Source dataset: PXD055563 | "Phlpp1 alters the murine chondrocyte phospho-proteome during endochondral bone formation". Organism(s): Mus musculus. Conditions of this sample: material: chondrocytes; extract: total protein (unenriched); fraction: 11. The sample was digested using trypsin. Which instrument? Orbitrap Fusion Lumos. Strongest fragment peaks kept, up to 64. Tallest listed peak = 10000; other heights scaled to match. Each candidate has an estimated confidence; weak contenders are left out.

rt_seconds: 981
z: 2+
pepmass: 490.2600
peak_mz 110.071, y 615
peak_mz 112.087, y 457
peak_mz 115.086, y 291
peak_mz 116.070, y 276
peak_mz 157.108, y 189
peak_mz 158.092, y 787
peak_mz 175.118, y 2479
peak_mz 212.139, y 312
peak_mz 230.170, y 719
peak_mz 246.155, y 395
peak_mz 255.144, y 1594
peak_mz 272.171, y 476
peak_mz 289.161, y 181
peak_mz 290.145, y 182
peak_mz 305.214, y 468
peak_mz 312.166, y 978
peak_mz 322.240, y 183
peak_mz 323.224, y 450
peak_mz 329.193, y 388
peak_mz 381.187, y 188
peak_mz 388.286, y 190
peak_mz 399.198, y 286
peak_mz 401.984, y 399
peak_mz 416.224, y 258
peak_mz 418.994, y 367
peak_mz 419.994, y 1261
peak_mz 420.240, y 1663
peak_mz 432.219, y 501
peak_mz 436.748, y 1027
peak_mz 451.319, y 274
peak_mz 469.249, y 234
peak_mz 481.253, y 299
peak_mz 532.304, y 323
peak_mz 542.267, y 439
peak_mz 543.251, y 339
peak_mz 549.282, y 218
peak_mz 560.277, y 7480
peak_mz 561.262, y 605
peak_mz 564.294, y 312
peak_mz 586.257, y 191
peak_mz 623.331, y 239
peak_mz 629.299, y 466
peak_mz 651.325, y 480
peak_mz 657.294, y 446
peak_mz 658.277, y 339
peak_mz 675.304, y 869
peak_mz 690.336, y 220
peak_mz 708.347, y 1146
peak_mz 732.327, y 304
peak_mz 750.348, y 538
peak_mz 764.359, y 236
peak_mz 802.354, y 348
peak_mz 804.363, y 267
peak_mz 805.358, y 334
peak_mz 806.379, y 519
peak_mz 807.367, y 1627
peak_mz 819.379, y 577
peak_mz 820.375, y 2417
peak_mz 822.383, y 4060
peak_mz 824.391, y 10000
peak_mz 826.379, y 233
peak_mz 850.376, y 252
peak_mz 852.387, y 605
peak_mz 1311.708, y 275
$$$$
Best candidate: (+304.21)-N(+0.98)GSSGPR
Confidence: confident
Explained intensity: 38% | Cleavages seen: 5 of 6 | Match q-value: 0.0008 | Species: Mus musculus | Precursor neutral mass: 978.505 Da | Residues whose order the peaks leave open: G2-S3
What each peak is: y1 at 175.118, y2 at 272.171, y3 at 329.193, y4 at 416.224, y6 at 560.277, b1 at 420.240, b3 at 564.294, b4 at 651.325, b5 at 708.347, y1-H2O at 157.108, y1-NH3 at 158.092, y2-NH3 at 255.144, y3-NH3 at 312.166, y4-NH3 at 399.198, y6-H2O at 542.267, y6-NH3 at 543.251, b5-H2O at 690.336, a4 at 623.331, precursor-H2O^2 at 481.253, imm R-NH3 at 112.087, intact tag at 305.214